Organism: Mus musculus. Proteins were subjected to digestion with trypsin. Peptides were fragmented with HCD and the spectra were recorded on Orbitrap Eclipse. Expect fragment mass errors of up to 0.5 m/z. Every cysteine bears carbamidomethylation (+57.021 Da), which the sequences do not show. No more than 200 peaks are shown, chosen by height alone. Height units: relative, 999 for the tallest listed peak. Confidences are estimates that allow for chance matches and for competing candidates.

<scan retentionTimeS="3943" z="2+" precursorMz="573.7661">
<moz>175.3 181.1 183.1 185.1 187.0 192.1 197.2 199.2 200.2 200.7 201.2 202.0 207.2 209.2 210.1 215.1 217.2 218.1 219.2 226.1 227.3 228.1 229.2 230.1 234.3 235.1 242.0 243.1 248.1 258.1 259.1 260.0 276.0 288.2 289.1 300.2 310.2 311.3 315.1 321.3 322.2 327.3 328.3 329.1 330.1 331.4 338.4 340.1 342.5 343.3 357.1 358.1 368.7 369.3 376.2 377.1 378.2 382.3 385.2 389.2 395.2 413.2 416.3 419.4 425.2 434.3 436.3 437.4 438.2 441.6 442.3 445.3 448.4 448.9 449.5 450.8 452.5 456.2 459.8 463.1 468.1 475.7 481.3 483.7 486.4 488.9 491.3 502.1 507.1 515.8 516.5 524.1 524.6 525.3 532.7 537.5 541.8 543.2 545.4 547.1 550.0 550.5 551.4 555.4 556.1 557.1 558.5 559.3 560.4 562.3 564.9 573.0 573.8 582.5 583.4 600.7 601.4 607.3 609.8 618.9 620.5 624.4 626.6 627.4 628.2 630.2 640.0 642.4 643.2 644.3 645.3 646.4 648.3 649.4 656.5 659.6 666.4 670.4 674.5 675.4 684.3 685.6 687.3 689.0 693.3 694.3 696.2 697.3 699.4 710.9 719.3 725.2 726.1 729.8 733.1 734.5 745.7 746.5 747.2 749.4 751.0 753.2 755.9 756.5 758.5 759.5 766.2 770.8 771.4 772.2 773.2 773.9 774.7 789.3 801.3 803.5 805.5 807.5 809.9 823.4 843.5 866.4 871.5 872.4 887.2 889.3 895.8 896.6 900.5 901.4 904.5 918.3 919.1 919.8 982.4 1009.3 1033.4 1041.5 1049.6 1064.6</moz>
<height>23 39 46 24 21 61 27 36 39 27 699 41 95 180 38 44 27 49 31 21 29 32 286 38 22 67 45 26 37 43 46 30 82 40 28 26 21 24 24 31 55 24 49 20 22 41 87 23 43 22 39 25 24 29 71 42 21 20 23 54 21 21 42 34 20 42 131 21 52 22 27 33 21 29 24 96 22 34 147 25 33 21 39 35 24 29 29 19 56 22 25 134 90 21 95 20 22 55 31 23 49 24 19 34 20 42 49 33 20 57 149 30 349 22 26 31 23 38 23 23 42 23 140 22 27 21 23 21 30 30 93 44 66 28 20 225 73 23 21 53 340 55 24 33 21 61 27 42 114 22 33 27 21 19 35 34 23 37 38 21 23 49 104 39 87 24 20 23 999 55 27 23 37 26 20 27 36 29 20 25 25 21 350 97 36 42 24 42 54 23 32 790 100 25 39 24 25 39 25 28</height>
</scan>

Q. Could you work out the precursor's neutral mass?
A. Using (m/z − 1.00728) × 2, the mass is 1145.518 Da.

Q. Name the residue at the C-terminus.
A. Arginine (R).

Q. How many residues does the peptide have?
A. The peptide is 9 residues long.

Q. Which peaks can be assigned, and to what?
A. 338.4 -> y2 +YR, 524.1 -> y4 +SV, 684.3 -> y5 +C, 771.4 -> y6 +S, 918.3 -> y7 +F, 459.8 -> y7^2, 229.2 -> b2 +DL, 376.2 -> b3 +F, 450.8 -> y7-18^2, 201.2 -> a2, 564.9 -> precursor-18^2

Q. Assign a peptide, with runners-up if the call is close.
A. DLFSCSVYR
Confidence: confident
Runners-up: none

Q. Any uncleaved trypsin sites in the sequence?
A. None.

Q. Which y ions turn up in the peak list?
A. y2, y4, y5, y6 and y7.